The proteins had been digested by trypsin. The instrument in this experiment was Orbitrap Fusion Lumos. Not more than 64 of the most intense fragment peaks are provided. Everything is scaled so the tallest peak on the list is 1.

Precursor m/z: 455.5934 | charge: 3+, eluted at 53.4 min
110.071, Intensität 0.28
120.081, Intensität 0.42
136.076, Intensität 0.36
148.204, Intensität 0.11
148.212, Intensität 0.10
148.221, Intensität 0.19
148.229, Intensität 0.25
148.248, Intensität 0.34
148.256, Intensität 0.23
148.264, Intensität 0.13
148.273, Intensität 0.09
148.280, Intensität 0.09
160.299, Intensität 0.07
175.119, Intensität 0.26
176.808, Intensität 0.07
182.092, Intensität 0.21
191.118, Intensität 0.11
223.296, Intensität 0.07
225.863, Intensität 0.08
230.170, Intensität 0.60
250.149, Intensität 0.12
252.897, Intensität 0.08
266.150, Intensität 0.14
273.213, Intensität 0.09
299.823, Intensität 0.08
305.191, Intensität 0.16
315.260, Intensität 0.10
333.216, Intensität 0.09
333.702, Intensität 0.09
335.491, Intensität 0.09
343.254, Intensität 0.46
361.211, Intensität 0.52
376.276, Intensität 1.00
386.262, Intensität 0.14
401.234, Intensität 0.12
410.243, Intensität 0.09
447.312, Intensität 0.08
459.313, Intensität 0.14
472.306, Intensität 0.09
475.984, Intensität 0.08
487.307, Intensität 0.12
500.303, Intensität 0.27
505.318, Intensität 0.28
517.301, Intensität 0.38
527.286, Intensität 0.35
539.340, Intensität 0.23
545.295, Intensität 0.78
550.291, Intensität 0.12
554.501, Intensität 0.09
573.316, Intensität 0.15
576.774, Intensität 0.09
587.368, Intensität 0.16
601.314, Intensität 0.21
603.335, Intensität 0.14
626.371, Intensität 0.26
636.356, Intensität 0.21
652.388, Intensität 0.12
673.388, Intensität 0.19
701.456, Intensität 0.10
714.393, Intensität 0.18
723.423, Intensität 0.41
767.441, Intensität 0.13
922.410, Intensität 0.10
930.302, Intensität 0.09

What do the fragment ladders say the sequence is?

The neutral mass calculated from the precursor m/z 455.5934 and charge 3+ is 1363.758 Da.

Reading from the C-terminal end, the y series starts at water plus a proton (19.018):
y1 376.276: +357.258 = K(+229.16)
y2 539.340: +163.064 = Y
y3 626.371: +87.031 = S
y4 723.423: +97.052 = P
Remaining mass between the last y ion and MH+: 641.34 = a gap, left open

b ladder, starting at 1.007 for a proton, read from the N-terminus:
b1 361.211: +360.204 = M with the terminal +229.16
b3 545.295: +184.084 = a gap that fits P + S (order open)

b 545.295 plus y 723.423 differs from the neutral mass plus two protons by 97.05 = P

What the steps support is [+229.1629]-M(184.084 Da)PPSYK[+229.1629]; they leave the rest open.

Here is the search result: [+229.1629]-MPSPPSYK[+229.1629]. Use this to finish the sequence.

184.084: PS, 184.085 by calculation
Its calculated mass is 1363.758 Da, and the precursor gives 1363.758.

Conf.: confident
Peak annotations: immonium Y (136.076); intact tag (230.170); a1+ (333.216); b1+ (361.211); y1+ (376.276); a3+ (517.301); b3-H2O+ (527.286); y2+ (539.340); b3+ (545.295); y3+ (626.371); y4+ (723.423)